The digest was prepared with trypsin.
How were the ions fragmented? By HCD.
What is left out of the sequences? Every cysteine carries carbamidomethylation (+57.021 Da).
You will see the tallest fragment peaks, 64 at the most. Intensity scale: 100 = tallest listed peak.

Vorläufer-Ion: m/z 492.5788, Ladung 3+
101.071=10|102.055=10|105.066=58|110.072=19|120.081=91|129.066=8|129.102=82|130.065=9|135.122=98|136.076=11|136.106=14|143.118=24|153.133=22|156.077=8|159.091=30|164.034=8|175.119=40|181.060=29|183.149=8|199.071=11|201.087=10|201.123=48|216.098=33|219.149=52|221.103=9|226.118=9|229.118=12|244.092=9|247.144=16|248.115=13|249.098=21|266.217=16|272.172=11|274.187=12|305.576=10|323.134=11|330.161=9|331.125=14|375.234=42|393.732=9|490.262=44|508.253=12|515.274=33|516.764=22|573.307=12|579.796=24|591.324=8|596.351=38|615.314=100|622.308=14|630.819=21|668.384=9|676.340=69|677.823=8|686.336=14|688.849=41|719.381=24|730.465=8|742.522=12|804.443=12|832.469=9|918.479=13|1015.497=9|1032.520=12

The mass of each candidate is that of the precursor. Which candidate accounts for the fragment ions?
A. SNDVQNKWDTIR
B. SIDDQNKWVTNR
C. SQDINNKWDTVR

It is C, SQDINNKWDTVR.

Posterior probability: 99%
Peak identities: 676.340 (y5), 490.262 (y4), 375.234 (y3), 175.119 (y1), 216.098 (b2), 159.091 (W immonium), 516.764 (y8++), 630.819 (y10++), 686.336 (y11-NH3++), 622.308 (y10-NH3++), 331.125 (b3), 918.479 (y7), 573.307 (y9++), 804.443 (y6), 274.187 (y2), 1032.520 (y8), 508.253 (y8-NH3++), 199.071 (b2-NH3), 101.071 (Q immonium), 330.161 (y5-NH3++), 1015.497 (y8-NH3)